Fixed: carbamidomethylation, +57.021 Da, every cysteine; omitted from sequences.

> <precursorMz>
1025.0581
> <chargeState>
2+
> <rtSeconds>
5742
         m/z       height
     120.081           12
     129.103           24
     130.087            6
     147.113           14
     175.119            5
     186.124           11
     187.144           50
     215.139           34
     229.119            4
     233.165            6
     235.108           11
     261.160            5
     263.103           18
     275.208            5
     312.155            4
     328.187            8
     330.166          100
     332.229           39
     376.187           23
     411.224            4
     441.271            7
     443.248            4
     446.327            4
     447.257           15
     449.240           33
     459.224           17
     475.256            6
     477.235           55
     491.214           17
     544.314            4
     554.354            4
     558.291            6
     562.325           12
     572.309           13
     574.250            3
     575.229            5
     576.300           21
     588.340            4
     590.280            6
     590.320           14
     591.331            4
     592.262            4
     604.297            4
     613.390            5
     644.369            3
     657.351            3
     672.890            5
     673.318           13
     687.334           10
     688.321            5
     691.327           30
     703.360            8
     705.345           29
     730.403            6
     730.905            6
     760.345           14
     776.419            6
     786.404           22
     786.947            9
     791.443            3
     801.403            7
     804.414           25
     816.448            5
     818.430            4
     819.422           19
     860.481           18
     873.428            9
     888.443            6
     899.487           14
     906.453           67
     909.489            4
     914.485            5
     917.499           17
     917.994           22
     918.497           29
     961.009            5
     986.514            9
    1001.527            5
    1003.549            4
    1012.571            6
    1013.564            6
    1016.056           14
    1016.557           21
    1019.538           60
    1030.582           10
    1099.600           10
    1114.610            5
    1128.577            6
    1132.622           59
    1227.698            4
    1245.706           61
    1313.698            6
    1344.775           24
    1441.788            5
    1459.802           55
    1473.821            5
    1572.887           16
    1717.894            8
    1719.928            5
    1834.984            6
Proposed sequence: TLDFIDVLLLSKDEDGKK (confidence 0.99)
Mods: none; Theoretical neutral mass: 2048.1041 Da; Backbone bonds with an ion: 16 of 17; Observed mass: 2048.102 Da; Order not shown by the fragments: T1-L2
Explained peaks: y1 147.113, y2 275.208, y3 332.229, y4 447.257, y5 576.300, y6 691.327, y7 819.422, y8 906.453, y9 1019.538, y10 1132.622, y11 1245.706, y12 1344.775, y12++ 672.890, y13 1459.802, y13++ 730.403, y14 1572.887, y14++ 786.947, y15++ 860.481, y16 1834.984, y16++ 917.994, b2 215.139, b3 330.166, b4 477.235, b5 590.320, b6 705.345, b7 804.414, b8 917.499, b9 1030.582, b13 1473.821, b15 1717.894, y1-H2O 129.103, y1-NH3 130.087, y5-H2O 558.291, y6-H2O 673.318, y7-H2O 801.403, y8-H2O 888.443, y9-H2O 1001.527, y10-H2O 1114.610, y11-H2O 1227.698, y13-H2O 1441.788, y16-NH3++ 909.489, b3-H2O 312.155, b4-H2O 459.224, b5-H2O 572.309, b6-H2O 687.334, b7-H2O 786.404, b8-H2O 899.487, b9-H2O 1012.571, a2 187.144, a4 449.240, a5 562.325, a7 776.419, p-H2O++ 1016.056, GK internal 186.124, LD internal 229.119, FI-CO internal 233.165, DF-CO internal 235.108, FI internal 261.160, DF internal 263.103, IDV internal 328.187, LDF internal 376.187, IDVL internal 441.271, FIDV internal 475.256, DFID internal 491.214, imm F 120.081, y13++ 13C 730.905, y16++ 13C 918.497, p-H2O++ 13C 1016.557

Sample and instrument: Source species: Homo sapiens. Recorded for this sample: material: bladder tissue; method: LC-MS/MS, Q Exactive HF. The proteins underwent trypsin digestion. Note that fragmentation was by HCD.